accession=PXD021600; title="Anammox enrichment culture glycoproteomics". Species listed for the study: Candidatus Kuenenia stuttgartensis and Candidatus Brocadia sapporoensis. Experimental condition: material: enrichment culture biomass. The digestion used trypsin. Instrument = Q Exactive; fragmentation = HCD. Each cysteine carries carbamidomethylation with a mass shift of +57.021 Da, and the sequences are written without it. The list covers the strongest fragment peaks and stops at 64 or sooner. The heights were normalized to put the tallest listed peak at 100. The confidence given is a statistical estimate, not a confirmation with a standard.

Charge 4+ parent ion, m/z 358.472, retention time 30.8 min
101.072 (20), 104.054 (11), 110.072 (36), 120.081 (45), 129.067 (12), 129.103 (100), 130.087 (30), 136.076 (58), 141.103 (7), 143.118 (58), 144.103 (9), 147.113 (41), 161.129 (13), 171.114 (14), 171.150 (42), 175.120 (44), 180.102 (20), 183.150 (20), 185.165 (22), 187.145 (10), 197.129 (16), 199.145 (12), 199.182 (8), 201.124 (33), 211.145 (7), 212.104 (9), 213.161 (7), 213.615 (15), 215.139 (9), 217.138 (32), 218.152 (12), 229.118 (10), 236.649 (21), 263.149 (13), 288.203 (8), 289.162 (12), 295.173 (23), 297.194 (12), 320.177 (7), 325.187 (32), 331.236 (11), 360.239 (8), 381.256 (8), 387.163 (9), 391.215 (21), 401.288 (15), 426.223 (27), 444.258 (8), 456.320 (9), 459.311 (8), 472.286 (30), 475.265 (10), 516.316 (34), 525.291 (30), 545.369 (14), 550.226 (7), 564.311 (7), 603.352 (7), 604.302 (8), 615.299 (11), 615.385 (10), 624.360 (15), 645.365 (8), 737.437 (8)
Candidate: QLKPGGILVVHNR (confident)
PTMs: none
Chemical formula: C64H111N21O16
Intensity explained: 18%
Bonds covered: 6 of 12
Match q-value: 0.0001
Protein's organism: Kuenenia stuttgartiensis
Neutral mass: 1429.859 Da
Order not fixed by the main ion series: Q1-I7
Annotation:
m/z 175.120: y1+
m/z 289.162: y2+
m/z 426.223: y3+
m/z 213.615: y3++
m/z 525.291: y4+
m/z 263.149: y4++
m/z 624.360: y5+
m/z 737.437: y6+
m/z 564.311: b6-NH3+
m/z 101.072: a1+
m/z 110.072: imm. H